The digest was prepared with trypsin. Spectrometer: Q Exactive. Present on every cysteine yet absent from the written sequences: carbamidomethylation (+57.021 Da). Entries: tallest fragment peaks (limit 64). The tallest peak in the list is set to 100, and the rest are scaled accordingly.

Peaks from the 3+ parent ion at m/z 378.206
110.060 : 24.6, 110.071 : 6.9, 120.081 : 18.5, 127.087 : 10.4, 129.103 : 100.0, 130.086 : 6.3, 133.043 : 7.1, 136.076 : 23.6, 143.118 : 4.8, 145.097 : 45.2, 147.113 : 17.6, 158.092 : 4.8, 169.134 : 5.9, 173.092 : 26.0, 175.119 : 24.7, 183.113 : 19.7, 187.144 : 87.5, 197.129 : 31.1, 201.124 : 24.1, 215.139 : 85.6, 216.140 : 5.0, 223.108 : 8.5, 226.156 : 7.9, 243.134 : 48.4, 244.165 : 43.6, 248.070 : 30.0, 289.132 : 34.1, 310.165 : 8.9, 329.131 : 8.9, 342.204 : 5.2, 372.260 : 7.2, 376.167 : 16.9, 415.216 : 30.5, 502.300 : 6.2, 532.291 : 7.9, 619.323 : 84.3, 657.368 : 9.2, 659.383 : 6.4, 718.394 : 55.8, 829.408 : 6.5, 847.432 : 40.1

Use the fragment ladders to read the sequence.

The precursor ion (m/z 378.206, charge 3+) has a neutral mass of 1131.596 Da.

y series, reading in from the C-terminus, initial value water plus a proton (19.018):
y1 147.113: +128.095 = K
y2 244.165: +97.052 = P
y3 372.260: +128.095 = K
y4 532.291: +160.031 = C(+57.02)
y5 619.323: +87.032 = S
y6 718.394: +99.071 = V
y7 847.432: +129.038 = E
How far from the last y ion to MH+? 285.17 = an unresolved gap

Reading the b ions from the N-terminus, with a proton (1.007) as the start:
b2 173.092: +172.085 = maybe A + T; order not shown
b4 415.216: +242.124 = maybe E + L/I, or K + N; order not shown

From b 173.092, y 847.432 and the neutral mass: 113.09 = L/I

These singly charged ions give only part of the sequence: [gap 172.085]LEVSCKPK. Mass does not tell L from I, so L stands for either.

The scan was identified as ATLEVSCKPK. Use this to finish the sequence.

172.085 Da is AT, whose residues add up to 172.085.
The peptide's calculated mass is 1131.596 Da.

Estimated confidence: firm
Assignments: 147.113 = y1 | 244.165 = y2 | 372.260 = y3 | 532.291 = y4 | 619.323 = y5 | 310.165 = y5²⁺ | 718.394 = y6 | 847.432 = y7 | 173.092 = b2 | 415.216 = b4 | 129.103 = y1-H2O | 130.086 = y1-NH3 | 226.156 = y2-H2O | 145.097 = a2 | 342.204 = internal LEV | 376.167 = internal SCK | 133.043 = Imm-C(cam)